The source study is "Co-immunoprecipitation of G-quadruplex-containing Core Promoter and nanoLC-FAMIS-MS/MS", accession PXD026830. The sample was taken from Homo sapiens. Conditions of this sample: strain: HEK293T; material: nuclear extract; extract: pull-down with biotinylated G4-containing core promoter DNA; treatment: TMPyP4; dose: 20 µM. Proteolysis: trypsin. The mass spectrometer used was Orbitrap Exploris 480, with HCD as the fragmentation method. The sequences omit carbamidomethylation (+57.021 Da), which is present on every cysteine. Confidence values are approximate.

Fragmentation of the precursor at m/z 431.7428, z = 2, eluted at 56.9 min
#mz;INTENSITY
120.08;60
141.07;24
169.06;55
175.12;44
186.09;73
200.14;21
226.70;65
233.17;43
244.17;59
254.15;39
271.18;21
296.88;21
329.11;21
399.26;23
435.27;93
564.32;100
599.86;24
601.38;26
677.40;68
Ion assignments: 175.12 is y1 +R; 435.27 is y3 +FL; 564.32 is y4 +E; 677.40 is y5 +I; 186.09 is b2 +AN; 169.06 is b2-17; 271.18 is a3; 120.08 is immonium F
Candidate: ANIEFLR
Match probability: 0.98
Modified residues: none; Intensity explained: 58%; Bonds covered: 4 of 6; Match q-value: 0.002; Protein's organism: Homo sapiens; Measured neutral mass: 861.471 Da; Order not shown by the fragments: A1-N2, F5-L6